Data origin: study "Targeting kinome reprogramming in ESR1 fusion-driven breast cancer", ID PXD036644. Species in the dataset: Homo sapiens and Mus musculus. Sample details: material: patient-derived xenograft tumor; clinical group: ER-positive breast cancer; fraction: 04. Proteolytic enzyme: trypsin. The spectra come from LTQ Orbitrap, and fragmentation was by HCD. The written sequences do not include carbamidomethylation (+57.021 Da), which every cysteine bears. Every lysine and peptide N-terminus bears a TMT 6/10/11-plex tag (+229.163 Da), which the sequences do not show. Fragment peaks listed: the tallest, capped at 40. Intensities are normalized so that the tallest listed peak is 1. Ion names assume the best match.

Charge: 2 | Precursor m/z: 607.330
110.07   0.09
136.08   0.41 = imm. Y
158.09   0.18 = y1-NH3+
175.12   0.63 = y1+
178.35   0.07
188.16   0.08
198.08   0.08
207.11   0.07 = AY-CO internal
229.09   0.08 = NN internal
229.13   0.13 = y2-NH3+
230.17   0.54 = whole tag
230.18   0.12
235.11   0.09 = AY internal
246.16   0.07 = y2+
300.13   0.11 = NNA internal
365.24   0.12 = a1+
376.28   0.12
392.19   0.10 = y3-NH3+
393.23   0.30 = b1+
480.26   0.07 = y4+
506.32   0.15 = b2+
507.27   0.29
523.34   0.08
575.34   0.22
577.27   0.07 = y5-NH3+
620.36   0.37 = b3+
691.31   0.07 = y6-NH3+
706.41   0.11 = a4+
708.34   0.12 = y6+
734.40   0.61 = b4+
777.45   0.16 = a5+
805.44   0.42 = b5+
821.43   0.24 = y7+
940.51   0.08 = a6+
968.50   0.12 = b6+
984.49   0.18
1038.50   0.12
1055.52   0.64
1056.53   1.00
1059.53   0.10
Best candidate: YLNNAYAR
Match confidence: 99%
Modifications: only the fixed ones | Formula: C52[13C]4H85N14[15N]O15 | Explained intensity: 63% | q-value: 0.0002 | Stretches of unproven order: none